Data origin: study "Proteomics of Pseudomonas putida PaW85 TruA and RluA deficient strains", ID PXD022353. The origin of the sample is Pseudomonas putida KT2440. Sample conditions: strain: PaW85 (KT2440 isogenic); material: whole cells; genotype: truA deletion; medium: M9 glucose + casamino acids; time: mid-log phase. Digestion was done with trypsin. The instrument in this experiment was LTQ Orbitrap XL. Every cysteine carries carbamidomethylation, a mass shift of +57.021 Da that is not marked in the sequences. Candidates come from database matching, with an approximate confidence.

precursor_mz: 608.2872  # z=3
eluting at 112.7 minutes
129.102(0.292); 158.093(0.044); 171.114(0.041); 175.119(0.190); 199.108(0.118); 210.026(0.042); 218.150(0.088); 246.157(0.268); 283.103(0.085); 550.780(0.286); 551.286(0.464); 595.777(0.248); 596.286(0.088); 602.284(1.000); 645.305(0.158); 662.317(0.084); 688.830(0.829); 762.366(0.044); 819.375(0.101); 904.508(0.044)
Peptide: QGGGFSVEQDRWTEAR
Confidence: high
Also possible: none
Chemical formula: C77H115N25O27 | Calculated mass: 1821.8394 Da | Share of listed intensity explained: 68% | Bonds covered: 8 of 15 | Protein's organism: Pseudomonas putida | Order not shown by the fragments: Q1-G2, E8-R11, W12-E14
Annotation: 158.09 = a2, 175.12 = y1, 246.16 = y2, 283.10 = b4-17, 595.78 = y9^2, 602.28 = p-18^3, 645.31 = y10^2, 662.32 = y5, 688.83 = y11^2, 762.37 = y12^2, 819.38 = y14^2